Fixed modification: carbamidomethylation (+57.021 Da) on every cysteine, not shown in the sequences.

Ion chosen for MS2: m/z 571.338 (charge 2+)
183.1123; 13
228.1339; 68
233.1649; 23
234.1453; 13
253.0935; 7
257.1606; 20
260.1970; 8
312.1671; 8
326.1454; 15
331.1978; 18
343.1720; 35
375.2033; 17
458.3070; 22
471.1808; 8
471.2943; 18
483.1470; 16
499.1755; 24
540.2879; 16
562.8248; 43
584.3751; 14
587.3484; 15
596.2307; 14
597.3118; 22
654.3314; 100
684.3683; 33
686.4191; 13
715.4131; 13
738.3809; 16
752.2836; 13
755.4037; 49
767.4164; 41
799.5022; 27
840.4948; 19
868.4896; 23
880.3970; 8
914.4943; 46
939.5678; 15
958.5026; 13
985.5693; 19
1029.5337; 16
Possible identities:
- RADLVEAIVR, 99%
Mods: none
Molecular formula: C49H88N16O15
Calculated mass: 1140.6615 Da
Intensity explained: 38%
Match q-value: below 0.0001
Protein match: Peptidase M28 domain-containing protein (LMXM_26_1040, E9AY83)
Position in protein: 404-413
Taxon: Leishmania mexicana
Observed mass: 1140.661 Da
Stretches of unproven order: A2-D3, V9-R10
Peak annotations: 257.1606: y2-NH3, 326.1454: b3-NH3, 343.1720: b3, 458.3070: y4, 562.8248: precursor-NH3^2, 587.3484: y5, 684.3683: b6, 686.4191: y6, 738.3809: b7-NH3, 755.4037: b7, 799.5022: y7, 840.4948: a8, 868.4896: b8, 985.5693: y9
Apparently also in the isolation window: IANEMLGGPLK (2+), giving 260.1970: y2, 471.2943: y5, 584.3751: y6, 715.4131: y7, 958.5026: y9, 1029.5337: y10

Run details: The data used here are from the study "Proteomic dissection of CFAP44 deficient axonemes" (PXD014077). The sample derives from Leishmania mexicana MHOM/GT/2001/U1103. Sample conditions: strain: MHOM/GT/2001/U1103 Cas9 T7; material: flagellar skeletons (axonemes) of promastigotes; genotype: parental (Cas9 T7); extract: detergent- and salt-insoluble flagellar skeleton fraction. enzyme=trypsin. Instrument = Q Exactive; fragmentation = HCD.